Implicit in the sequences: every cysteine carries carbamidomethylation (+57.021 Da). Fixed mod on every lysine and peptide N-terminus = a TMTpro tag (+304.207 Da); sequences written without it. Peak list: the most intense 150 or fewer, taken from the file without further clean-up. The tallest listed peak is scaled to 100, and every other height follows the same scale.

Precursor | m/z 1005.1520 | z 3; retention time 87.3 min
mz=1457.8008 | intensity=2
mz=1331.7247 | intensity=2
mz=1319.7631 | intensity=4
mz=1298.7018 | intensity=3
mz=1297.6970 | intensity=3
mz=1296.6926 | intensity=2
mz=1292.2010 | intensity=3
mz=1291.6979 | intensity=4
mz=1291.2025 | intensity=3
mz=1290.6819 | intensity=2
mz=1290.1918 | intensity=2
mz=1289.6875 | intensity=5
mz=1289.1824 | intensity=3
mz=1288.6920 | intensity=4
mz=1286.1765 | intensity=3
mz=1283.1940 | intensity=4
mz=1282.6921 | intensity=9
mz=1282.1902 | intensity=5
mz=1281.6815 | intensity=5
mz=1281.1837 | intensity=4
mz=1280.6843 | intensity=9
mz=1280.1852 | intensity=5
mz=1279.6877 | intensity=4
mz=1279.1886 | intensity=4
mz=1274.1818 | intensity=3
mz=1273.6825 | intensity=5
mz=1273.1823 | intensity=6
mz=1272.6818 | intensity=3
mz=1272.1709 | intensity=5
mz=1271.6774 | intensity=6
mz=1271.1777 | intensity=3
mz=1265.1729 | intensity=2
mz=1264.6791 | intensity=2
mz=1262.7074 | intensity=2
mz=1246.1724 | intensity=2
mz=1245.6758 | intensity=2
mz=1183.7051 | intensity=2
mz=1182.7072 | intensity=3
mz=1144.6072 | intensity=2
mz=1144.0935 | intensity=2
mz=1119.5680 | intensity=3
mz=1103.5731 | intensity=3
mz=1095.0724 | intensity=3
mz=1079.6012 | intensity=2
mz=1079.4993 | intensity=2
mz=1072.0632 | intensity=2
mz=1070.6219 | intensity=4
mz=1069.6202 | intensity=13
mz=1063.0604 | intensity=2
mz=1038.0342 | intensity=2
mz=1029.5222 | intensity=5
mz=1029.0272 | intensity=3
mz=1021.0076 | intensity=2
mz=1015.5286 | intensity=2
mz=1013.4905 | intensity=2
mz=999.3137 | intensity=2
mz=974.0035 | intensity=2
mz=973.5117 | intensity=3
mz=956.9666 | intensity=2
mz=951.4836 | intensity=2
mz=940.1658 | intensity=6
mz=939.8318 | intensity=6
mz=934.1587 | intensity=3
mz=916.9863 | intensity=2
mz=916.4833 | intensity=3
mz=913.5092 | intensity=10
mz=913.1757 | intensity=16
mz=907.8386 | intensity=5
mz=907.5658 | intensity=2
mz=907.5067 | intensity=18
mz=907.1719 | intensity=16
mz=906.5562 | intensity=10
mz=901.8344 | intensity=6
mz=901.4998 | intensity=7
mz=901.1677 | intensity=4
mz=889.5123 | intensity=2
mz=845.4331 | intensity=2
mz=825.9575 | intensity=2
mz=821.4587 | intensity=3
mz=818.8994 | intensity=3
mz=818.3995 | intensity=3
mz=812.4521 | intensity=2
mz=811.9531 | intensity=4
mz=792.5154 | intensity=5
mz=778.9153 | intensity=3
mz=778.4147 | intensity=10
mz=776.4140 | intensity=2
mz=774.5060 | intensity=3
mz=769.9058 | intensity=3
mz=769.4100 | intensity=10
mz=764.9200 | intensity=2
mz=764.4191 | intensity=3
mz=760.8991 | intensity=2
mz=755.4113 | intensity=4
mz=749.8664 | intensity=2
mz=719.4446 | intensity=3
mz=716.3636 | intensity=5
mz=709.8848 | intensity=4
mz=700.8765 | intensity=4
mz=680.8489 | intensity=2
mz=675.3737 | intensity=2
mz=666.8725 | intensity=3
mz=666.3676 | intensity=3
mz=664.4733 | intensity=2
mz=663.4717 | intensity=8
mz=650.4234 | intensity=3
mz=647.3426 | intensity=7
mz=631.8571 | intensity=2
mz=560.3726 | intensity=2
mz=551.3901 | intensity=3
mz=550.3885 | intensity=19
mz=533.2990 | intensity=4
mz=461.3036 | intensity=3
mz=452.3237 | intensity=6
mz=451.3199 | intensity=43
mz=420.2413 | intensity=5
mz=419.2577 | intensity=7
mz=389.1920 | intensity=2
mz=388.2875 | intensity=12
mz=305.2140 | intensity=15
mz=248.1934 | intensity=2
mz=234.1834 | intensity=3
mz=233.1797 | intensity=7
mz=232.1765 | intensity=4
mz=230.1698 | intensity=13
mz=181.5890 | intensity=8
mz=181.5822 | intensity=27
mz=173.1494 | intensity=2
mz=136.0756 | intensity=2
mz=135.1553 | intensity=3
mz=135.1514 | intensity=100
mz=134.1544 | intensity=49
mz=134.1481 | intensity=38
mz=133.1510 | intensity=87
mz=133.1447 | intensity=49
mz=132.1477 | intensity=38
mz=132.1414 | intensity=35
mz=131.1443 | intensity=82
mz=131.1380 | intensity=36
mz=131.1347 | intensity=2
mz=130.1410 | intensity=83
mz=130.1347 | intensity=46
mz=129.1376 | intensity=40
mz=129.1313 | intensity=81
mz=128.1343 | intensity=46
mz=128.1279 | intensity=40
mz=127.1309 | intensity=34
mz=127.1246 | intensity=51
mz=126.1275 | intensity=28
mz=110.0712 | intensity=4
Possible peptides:
  NNNS(ph)KNS(ph)S(ph)HLYNEIVK - 98%
Modified residues: phosphorylation on S4, phosphorylation on S7 and phosphorylation on S8 | Molecular formula: C102[13C]21H203N28[15N]6O46P3 | Precursor mass error: +0.4 ppm | Bond coverage: 12 of 15 | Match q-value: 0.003 | Protein's organism: Plasmodium falciparum | Measured neutral mass: 3012.434 Da | Order taken from the database: S4-N6
Peak labels: 110.0712 imm H, 126.1275 tag reporter, 127.1246 tag reporter, 127.1309 tag reporter, 128.1279 tag reporter, 128.1343 tag reporter, 129.1313 tag reporter, 129.1376 tag reporter, 130.1347 tag reporter, 130.1410 tag reporter, 131.1347 tag reporter, 131.1380 tag reporter, 131.1443 tag reporter, 132.1414 tag reporter, 132.1477 tag reporter, 133.1447 tag reporter, 133.1510 tag reporter, 134.1481 tag reporter, 134.1544 tag reporter, 135.1514 tag reporter, 135.1553 tag reporter, 136.0756 imm Y, 305.2140 cleaved tag, 419.2577 b(1), 451.3199 y(1), 452.3237 y(1) iso1, 533.2990 b(2), 550.3885 y(2), 551.3901 y(2) iso1, 631.8571 b(6)-98^2, 647.3426 b(3), 663.4717 y(3), 664.4733 y(3) iso1, 680.8489 b(6)^2, 716.3636 b(4)-98, 774.5060 y(4)-18, 792.5154 y(4), 906.5562 y(5), 907.5658 y(5) iso1, 1069.6202 y(6), 1070.6219 y(6) iso1, 1182.7072 y(7), 1183.7051 y(7) iso1, 1262.7074 b(6)-98, 1319.7631 y(8)

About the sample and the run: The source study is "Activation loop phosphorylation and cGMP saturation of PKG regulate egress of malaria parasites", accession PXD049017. The sample originates from Plasmodium falciparum 3D7. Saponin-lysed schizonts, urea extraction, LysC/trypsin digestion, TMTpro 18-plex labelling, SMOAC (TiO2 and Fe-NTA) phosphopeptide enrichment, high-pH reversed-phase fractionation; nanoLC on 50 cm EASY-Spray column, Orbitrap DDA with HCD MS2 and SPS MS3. Sample details: strain: 3D7; material: schizonts; treatment: compound 2 for 2 h then washout for 15 min; extract: phosphopeptides (SMOAC TiO2 and Fe-NTA), high pH reversed-phase fraction; tmt mix: PKG-GFP control, pkg T695A and pkg T695E lines (rapamycin treated), 3 biological x 2 technical replicates; fraction: 4. The digest was prepared with trypsin. Instrument: Orbitrap Eclipse (fragmentation by HCD).